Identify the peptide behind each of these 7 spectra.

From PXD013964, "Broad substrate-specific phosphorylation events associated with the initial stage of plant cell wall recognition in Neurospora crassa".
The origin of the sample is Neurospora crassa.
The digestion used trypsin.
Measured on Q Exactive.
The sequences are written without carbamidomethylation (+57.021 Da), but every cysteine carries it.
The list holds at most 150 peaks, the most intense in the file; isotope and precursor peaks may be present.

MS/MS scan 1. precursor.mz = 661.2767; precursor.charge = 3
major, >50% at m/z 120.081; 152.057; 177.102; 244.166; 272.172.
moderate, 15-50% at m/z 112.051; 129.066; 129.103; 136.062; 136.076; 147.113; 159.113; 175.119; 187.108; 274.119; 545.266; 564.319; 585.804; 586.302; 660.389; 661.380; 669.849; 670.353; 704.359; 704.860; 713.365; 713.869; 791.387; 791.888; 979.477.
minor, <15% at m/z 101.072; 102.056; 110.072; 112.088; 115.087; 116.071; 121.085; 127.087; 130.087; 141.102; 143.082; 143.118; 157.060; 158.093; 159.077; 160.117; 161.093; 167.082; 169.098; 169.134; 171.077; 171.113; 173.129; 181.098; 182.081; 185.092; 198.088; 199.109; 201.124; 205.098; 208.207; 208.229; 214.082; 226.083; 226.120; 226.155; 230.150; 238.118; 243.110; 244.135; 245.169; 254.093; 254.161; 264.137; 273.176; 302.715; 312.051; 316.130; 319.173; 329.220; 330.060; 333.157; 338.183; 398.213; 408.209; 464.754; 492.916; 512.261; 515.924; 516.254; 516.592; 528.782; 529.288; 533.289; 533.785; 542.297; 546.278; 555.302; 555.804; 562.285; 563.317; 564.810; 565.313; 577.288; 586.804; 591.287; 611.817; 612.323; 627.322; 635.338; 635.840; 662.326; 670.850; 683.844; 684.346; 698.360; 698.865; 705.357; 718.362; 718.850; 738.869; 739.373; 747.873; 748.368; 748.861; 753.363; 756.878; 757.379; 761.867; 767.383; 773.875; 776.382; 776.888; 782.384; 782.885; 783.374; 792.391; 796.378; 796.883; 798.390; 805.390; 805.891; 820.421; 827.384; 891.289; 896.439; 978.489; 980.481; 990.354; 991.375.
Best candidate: GFS(ph)SSS(ph)VNQLNRPESGR - 90%; else GFSS(ph)SS(ph)VNQLNRPESGR - 5%
Assigned peaks for the first candidate:
| m/z | ion |
|---|---|
| 101.07 | Imm-Q |
| 102.06 | Imm-E |
| 112.09 | Imm-R-NH3 |
| 120.08 | Imm-F |
| 121.09 | Imm-F 13C |
| 158.09 | y1-NH3 |
| 175.12 | y1 |
| 177.10 | a2 |
| 205.10 | b2 |
| 264.14 | y5-H2O++ |
| 274.12 | b3-H3PO4 |
| 319.17 | y3 |
| 408.21 | y7++ |
| 464.75 | y8++ |
| 528.78 | y9++ |
| 529.29 | y9++ 13C |
| 545.27 | y5 |
| 577.29 | y10-NH3++ |
| 585.80 | y10++ |
| 586.30 | y10++ 13C |
| 586.80 | y10++ 13C2 |
| 635.34 | y11++ |
| 635.84 | y11++ 13C |
| 669.85 | y12-H3PO4++ |
| 670.35 | y12-H3PO4++ 13C |
| 670.85 | y12-H3PO4++ 13C2 |
| 713.37 | y13-H3PO4++ |
| 713.87 | y13-H3PO4++ 13C |
| 756.88 | y14-H3PO4++ |
| 757.38 | y14-H3PO4++ 13C |
| 798.39 | y7-NH3 |

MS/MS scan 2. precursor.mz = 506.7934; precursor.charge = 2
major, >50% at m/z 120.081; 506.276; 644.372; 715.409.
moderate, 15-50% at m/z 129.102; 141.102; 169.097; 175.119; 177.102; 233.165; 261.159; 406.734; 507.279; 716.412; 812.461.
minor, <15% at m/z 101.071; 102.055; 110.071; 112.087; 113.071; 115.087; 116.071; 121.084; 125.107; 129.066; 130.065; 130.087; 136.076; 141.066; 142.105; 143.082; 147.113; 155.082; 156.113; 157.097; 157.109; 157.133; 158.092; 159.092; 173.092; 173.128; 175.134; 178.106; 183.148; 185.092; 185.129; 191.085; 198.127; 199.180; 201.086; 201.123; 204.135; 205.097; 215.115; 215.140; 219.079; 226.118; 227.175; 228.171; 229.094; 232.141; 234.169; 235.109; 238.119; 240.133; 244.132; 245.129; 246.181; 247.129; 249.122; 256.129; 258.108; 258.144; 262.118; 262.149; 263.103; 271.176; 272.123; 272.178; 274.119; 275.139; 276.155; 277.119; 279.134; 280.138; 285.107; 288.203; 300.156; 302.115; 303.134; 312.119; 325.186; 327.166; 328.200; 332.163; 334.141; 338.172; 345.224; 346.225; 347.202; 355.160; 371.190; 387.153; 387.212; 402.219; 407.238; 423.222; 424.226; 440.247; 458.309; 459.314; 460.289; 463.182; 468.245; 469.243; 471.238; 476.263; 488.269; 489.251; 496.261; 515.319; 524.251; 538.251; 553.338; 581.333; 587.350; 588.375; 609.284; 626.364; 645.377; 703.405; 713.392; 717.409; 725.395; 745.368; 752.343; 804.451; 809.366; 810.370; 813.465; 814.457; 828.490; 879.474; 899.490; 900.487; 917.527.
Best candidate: ISPAGEILGR - 99%
Assigned peaks:
| m/z | ion |
|---|---|
| 102.06 | Imm-E |
| 112.09 | Imm-R-NH3 |
| 157.11 | y1-H2O |
| 158.09 | y1-NH3 |
| 173.13 | a2 |
| 175.12 | y1 |
| 201.12 | b2 |
| 215.12 | y2-NH3 |
| 226.12 | int. PAG |
| 232.14 | y2 |
| 238.12 | int. SPA-H2O |
| 256.13 | int. SPA |
| 258.11 | int. AGE |
| 300.16 | int. GEI |
| 328.20 | y3-NH3 |
| 345.22 | y3 |
| 346.23 | y3 13C |
| 355.16 | int. PAGE |
| 371.19 | int. AGEI |
| 406.73 | y8++ |
| 407.24 | y8++ 13C |
| 458.31 | y4 |
| 459.31 | y4 13C |
| 468.25 | int. PAGEI |
| 581.33 | int. PAGEIL |
| 587.35 | y5 |
| 626.36 | y6-H2O |
| 644.37 | y6 |
| 645.38 | y6 13C |
| 715.41 | y7 |
| 716.41 | y7 13C |
| 717.41 | y7 13C2 |
| 812.46 | y8 |
| 813.47 | y8 13C |
| 899.49 | y9 |
| 900.49 | y9 13C |

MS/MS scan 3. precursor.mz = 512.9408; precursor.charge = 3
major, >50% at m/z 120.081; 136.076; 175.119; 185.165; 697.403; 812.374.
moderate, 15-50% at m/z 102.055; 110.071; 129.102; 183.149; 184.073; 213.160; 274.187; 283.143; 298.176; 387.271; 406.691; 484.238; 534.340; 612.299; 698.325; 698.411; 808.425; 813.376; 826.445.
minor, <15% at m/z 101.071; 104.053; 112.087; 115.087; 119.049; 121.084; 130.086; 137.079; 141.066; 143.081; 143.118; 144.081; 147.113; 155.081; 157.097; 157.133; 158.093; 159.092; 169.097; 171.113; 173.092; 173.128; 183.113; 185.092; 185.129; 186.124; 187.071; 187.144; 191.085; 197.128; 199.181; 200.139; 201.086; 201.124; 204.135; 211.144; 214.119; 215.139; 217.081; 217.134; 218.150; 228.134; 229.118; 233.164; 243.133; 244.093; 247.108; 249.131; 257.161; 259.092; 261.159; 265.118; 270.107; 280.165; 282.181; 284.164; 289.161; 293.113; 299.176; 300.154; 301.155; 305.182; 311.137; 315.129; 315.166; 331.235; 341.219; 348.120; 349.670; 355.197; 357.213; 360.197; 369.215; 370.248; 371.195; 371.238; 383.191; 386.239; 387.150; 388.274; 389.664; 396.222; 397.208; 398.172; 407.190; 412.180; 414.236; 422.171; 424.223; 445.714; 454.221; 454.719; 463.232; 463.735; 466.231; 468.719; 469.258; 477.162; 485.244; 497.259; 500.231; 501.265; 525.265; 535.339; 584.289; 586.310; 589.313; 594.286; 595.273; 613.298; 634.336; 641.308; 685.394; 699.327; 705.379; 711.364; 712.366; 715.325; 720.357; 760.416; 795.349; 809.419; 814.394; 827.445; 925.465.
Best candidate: SPIADQVEYFLVR - 99%
Assigned peaks:
| m/z | ion |
|---|---|
| 101.07 | Imm-Q |
| 102.06 | Imm-E |
| 112.09 | Imm-R-NH3 |
| 120.08 | Imm-F |
| 121.08 | Imm-F 13C |
| 136.08 | Imm-Y |
| 137.08 | Imm-Y 13C |
| 157.10 | a2 |
| 158.09 | y1-NH3 |
| 175.12 | y1 |
| 185.09 | b2 |
| 257.16 | y2-NH3 |
| 274.19 | y2 |
| 280.17 | b3-H2O |
| 282.18 | int. PIA |
| 298.18 | b3 |
| 299.18 | b3 13C |
| 300.15 | int. IAD |
| 301.16 | int. IAD 13C |
| 315.13 | int. ADQ |
| 341.22 | a4 |
| 369.22 | b4 |
| 370.25 | y3-NH3 |
| 387.27 | y3 |
| 388.27 | y3 13C |
| 397.21 | int. PIAD |
| 424.22 | int. YFL |
| 466.23 | b5-H2O |
| 484.24 | b5 |
| 485.24 | b5 13C |
| 525.27 | int. PIADQ |
| 534.34 | y4 |
| 535.34 | y4 13C |
| 594.29 | b6-H2O |
| 595.27 | b6-NH3 |
| 612.30 | b6 |
| 613.30 | b6 13C |
| 697.40 | y5 |
| 698.41 | y5 13C |
| 711.36 | b7 |
| 712.37 | b7 13C |
| 826.45 | y6 |
| 827.45 | y6 13C |

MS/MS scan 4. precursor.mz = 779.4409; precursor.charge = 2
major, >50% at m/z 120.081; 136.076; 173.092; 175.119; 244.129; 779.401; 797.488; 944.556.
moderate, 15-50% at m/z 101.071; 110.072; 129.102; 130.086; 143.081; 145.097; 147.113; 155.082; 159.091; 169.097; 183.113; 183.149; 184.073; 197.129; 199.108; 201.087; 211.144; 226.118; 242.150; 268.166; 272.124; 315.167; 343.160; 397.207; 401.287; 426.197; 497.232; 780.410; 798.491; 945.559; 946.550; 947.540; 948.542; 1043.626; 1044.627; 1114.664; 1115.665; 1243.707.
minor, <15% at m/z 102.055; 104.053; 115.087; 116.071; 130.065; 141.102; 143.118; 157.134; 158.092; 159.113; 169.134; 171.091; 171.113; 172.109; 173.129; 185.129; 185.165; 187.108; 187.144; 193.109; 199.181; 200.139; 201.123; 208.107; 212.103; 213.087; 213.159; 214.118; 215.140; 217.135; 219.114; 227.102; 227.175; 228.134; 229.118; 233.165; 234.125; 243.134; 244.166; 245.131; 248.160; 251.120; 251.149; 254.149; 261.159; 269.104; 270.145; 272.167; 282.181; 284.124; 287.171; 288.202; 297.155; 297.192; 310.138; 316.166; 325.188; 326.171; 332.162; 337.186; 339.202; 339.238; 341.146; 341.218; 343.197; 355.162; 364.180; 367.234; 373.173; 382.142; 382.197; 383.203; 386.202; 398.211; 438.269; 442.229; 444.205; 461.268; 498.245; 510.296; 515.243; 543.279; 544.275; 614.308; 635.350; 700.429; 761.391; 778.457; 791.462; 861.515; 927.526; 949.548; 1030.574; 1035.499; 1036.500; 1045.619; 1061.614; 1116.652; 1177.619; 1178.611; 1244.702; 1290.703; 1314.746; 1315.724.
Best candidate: TAAAEAVFPALDIIR - 90%
Assigned peaks:
| m/z | ion |
|---|---|
| 102.06 | Imm-E |
| 115.09 | int. AA-CO |
| 120.08 | Imm-F |
| 141.10 | int. PA-CO |
| 143.08 | int. AA |
| 143.12 | int. AV-CO |
| 145.10 | a2 |
| 155.08 | b2-H2O |
| 157.13 | int. AL-CO |
| 158.09 | y1-NH3 |
| 169.10 | int. PA |
| 171.11 | int. AV |
| 173.09 | b2 |
| 175.12 | y1 |
| 185.13 | int. AL |
| 199.18 | int. II-CO |
| 201.09 | int. AE |
| 201.12 | int. LD-CO |
| 214.12 | int. AAA |
| 226.12 | b3-H2O |
| 227.18 | int. II |
| 229.12 | int. LD |
| 244.13 | b3 |
| 245.13 | b3 13C |
| 272.12 | int. AAE |
| 282.18 | int. PAL |
| 287.17 | a4 |
| 288.20 | y2 |
| 297.16 | b4-H2O |
| 315.17 | b4 |
| 316.17 | int. FPA |
| 343.16 | int. AAAE |
| 397.21 | int. PALD |
| 398.21 | int. PALD 13C |
| 401.29 | y3 |
| 426.20 | b5-H2O |
| 444.21 | b5 |
| 497.23 | b6-H2O |
| 510.30 | int. PALDI |
| 515.24 | b6 |
| 614.31 | b7 |
| 700.43 | y6 |
| 761.39 | b8 |
| 797.49 | y7 |
| 798.49 | y7 13C |
| 927.53 | y8-NH3 |
| 944.56 | y8 |
| 945.56 | y8 13C |
| 1043.63 | y9 |
| 1044.63 | y9 13C |
| 1114.66 | y10 |
| 1115.67 | y10 13C |
| 1243.71 | y11 |
| 1244.70 | y11 13C |
| 1314.75 | y12 |

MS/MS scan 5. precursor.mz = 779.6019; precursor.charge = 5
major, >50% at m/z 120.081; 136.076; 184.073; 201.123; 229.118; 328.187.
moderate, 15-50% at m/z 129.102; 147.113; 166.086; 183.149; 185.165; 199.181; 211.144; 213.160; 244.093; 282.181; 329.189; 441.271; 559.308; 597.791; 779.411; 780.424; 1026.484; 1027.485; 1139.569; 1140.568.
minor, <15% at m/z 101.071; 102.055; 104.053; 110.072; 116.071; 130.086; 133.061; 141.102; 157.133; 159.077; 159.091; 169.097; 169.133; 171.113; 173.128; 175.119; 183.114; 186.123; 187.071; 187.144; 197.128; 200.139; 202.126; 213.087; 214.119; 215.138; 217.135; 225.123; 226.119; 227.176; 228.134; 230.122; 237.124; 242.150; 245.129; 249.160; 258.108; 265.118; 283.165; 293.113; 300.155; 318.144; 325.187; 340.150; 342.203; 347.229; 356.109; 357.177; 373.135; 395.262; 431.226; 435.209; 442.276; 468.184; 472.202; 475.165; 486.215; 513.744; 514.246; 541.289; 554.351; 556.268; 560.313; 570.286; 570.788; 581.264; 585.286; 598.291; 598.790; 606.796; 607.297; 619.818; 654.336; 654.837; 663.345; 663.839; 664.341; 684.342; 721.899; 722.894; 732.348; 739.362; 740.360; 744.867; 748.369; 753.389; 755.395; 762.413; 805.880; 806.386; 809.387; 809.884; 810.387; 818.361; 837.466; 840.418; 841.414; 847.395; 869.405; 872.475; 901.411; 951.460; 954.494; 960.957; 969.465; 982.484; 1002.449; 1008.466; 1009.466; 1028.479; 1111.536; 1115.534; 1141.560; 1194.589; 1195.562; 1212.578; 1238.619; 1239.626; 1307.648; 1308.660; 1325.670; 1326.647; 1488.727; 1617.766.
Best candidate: DLVLIPIAFTSDHIETLYELDQEVIGESGHPDTVK - 99%
Assigned peaks:
| m/z | ion |
|---|---|
| 101.07 | Imm-Q |
| 102.06 | Imm-E |
| 110.07 | Imm-H |
| 120.08 | Imm-F |
| 129.10 | y1-H2O |
| 130.09 | y1-NH3 |
| 136.08 | Imm-Y |
| 147.11 | y1 |
| 159.08 | int. GE-CO |
| 171.11 | int. IG |
| 183.15 | int. IP-CO |
| 185.17 | int. LV-CO |
| 187.07 | int. GE |
| 187.14 | int. TL-CO |
| 197.13 | int. TL-H2O |
| 199.18 | int. LI-CO |
| 201.12 | a2 |
| 202.13 | a2 13C |
| 211.14 | int. IP |
| 213.09 | int. PD |
| 213.16 | int. LV |
| 215.14 | int. TL |
| 227.18 | int. LI |
| 229.12 | b2 |
| 230.12 | b2 13C |
| 244.09 | int. DQ |
| 258.11 | int. QE |
| 265.12 | int. YE-CO |
| 282.18 | int. PIA |
| 293.11 | int. YE |
| 300.16 | int. IGE |
| 328.19 | b3 |
| 329.19 | b3 13C |
| 342.20 | int. EVI |
| 347.23 | y3 |
| 357.18 | int. LDQ |
| 373.14 | int. DQE |
| 395.26 | int. IPIA |
| 441.27 | b4 |
| 442.28 | b4 13C |
| 472.20 | int. DQEV |
| 486.22 | int. ELDQ |
| 513.74 | y10++ |
| 514.25 | y10++ 13C |
| 541.29 | y5-H2O |
| 554.35 | b5 |
| 559.31 | y5 |
| 560.31 | y5 13C |
| 570.29 | y11++ |
| 570.79 | y11++ 13C |
| 619.82 | y12++ |
| 684.34 | y13++ |
| 739.36 | y14-H2O++ |
| 748.37 | y14++ |
| 753.39 | y7 |
| 805.88 | y15++ |
| 806.39 | y15++ 13C |
| 840.42 | y8 |
| 841.41 | y8 13C |
| 951.46 | y9-H2O |
| 969.47 | y9 |
| 1008.47 | y18++ |
| 1026.48 | y10 |
| 1027.49 | y10 13C |
| 1115.53 | y20++ |
| 1139.57 | y11 |
| 1140.57 | y11 13C |
| 1238.62 | y12 |
| 1239.63 | y12 13C |

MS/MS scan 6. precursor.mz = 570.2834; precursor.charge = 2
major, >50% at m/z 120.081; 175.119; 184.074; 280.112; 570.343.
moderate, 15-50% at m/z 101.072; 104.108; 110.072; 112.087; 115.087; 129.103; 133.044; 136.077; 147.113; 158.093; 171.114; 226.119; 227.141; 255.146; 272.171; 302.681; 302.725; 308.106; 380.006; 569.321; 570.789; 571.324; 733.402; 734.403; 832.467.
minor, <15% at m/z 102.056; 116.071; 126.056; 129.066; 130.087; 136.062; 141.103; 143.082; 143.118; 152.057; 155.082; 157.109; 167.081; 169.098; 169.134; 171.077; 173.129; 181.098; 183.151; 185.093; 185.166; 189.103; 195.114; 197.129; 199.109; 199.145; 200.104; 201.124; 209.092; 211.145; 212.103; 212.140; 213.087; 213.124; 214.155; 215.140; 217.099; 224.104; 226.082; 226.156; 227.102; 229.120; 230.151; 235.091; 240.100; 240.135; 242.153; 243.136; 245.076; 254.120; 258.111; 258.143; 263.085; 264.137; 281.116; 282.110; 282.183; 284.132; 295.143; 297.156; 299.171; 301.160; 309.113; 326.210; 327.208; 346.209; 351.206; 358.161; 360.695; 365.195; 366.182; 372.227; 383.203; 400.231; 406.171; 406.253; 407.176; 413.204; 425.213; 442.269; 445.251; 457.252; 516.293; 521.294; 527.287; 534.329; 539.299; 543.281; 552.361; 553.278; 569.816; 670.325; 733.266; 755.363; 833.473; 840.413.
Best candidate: CFVYGLQPR - 90%
Assigned peaks:
| m/z | ion |
|---|---|
| 101.07 | Imm-Q |
| 112.09 | Imm-R-NH3 |
| 120.08 | Imm-F |
| 133.04 | a1 |
| 136.08 | Imm-Y |
| 157.11 | y1-H2O |
| 158.09 | y1-NH3 |
| 175.12 | y1 |
| 255.15 | y2-NH3 |
| 272.17 | y2 |
| 280.11 | a2 |
| 281.12 | a2 13C |
| 299.17 | int. GLQ |
| 308.11 | b2 |
| 383.20 | y3-NH3 |
| 400.23 | y3 |
| 407.18 | b3 |
| 733.40 | y6 |
| 734.40 | y6 13C |
| 832.47 | y7 |
| 833.47 | y7 13C |

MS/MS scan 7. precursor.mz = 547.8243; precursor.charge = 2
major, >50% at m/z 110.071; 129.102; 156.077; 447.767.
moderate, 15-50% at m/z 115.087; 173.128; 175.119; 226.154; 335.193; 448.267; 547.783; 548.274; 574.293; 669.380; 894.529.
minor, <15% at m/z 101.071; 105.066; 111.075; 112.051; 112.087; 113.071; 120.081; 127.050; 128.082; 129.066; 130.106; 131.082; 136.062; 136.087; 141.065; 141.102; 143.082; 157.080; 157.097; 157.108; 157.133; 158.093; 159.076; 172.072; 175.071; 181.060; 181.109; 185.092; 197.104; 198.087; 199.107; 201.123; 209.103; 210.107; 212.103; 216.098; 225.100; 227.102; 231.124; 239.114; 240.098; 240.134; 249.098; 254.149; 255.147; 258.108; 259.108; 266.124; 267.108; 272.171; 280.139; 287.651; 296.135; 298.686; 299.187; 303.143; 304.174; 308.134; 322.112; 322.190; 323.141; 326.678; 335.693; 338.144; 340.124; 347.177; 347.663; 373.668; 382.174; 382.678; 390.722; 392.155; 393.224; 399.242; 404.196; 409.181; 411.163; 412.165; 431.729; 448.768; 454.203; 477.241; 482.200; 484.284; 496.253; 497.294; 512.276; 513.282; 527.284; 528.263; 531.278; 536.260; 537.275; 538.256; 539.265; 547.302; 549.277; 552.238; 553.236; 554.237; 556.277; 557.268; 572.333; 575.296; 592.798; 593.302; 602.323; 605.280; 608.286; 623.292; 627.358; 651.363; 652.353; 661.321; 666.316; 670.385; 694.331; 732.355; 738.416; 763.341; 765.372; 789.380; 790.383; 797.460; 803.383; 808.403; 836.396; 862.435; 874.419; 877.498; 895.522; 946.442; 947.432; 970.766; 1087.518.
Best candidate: TVPKPSGRPR - 99%
Assigned peaks:
| m/z | ion |
|---|---|
| 112.09 | Imm-R-NH3 |
| 157.11 | y1-H2O |
| 158.09 | y1-NH3 |
| 173.13 | a2 |
| 175.12 | y1 |
| 201.12 | b2 |
| 255.15 | y2-NH3 |
| 272.17 | y2 |
| 326.68 | y6-NH3++ |
| 335.19 | y6++ |
| 335.69 | y6++ 13C |
| 390.72 | y7-NH3++ |
| 399.24 | y7++ |
| 447.77 | y8++ |
| 448.27 | y8++ 13C |
| 448.77 | y8++ 13C2 |
| 572.33 | y5 |
| 651.36 | y6-H2O |
| 652.35 | y6-NH3 |
| 669.38 | y6 |
| 670.39 | y6 13C |
| 877.50 | y8-NH3 |
| 894.53 | y8 |